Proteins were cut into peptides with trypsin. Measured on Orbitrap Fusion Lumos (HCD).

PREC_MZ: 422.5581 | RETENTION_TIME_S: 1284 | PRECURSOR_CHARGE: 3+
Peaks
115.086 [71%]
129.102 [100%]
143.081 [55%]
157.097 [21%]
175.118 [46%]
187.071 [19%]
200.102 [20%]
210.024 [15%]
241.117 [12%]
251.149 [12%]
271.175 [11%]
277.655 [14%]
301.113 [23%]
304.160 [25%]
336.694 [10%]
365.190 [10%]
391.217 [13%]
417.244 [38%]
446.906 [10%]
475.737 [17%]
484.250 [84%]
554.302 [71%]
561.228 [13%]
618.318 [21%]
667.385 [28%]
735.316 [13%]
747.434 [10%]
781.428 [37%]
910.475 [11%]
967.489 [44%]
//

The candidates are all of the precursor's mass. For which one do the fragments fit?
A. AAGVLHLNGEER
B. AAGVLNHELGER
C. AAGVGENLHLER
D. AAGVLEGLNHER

Option C, AAGVGENLHLER.

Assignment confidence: 0.99
Peak labels: 175.118 (y(1) +R) | 304.160 (y(2) +E) | 417.244 (y(3) +L) | 554.302 (y(4) +H) | 277.655 (y(4)++) | 667.385 (y(5) +L) | 781.428 (y(6) +N) | 391.217 (y(6)++) | 910.475 (y(7) +E) | 967.489 (y(8) +G) | 484.250 (y(8)++) | 143.081 (b(2) +AA) | 200.102 (b(3) +G) | 475.737 (y(8)-NH3++) | 115.086 (a(2)) | 129.102 (int. GV-CO) | 157.097 (int. GV) | 187.071 (int. GE) | 251.149 (int. LH) | 301.113 (int. GEN) | 365.190 (int. NLH)